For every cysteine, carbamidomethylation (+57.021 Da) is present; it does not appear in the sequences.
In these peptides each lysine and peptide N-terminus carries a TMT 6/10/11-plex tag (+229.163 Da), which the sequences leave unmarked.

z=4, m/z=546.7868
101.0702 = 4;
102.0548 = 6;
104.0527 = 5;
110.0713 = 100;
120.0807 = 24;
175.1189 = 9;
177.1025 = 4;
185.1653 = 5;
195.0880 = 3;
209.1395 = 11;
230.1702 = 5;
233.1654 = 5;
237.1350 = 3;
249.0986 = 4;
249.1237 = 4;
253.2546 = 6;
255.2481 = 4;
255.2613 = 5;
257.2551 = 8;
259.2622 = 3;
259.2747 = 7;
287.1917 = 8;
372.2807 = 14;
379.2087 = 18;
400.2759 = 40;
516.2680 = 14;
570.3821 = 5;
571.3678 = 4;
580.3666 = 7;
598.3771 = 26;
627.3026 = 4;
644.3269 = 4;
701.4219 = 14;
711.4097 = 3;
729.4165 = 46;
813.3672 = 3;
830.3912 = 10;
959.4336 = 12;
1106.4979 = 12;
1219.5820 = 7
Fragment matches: 110.0713 [immonium H]; 729.4165 [b5]; 400.2759 [b2]; 598.3771 [b4]; 120.0807 [immonium F]; 379.2087 [y3]; 516.2680 [y4]; 701.4219 [a5]; 372.2807 [a2]; 959.4336 [y8]; 1106.4979 [y9]; 209.1395 [internal HV-CO]; 830.3912 [y7]; 175.1189 [y1]; 287.1917 [b1]; 1219.5820 [y10]; 580.3666 [b4-H2O]; 102.0548 [immonium E]; 104.0527 [immonium M]; 230.1702 [cleaved tag]; 570.3821 [a4]; 627.3026 [y5-NH3]; 101.0702 [immonium Q]; 644.3269 [y5]; 711.4097 [b5-H2O]; 237.1350 [internal HV]; 813.3672 [y7-NH3]; 195.0880 [internal HG]
Top candidate: GIPTMHVLFEGEQHGFR (near certain)
Modified residues: only the fixed ones
Formula: C96[13C]4H151N26[15N]O26S
Calculated mass: 2183.1149 Da
Precursor error: +1.5 ppm
Intensity explained: 88%
Cleavages seen: 12 of 16
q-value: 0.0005
Source protein: Peptidase S9 prolyl oligopeptidase catalytic domain-containing protein (MGAL_10B015436, A0A8B6CZV8)
Organism: Mytilus galloprovincialis
Neutral mass: 2183.118 Da
Order not shown by the fragments: P3-T4, H6-V7, G11-E12, G15-F16

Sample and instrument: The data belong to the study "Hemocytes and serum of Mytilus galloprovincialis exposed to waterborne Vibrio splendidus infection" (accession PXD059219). The sample comes from Mytilus galloprovincialis. Digest: trypsin. Instrument of acquisition: LTQ Orbitrap Elite.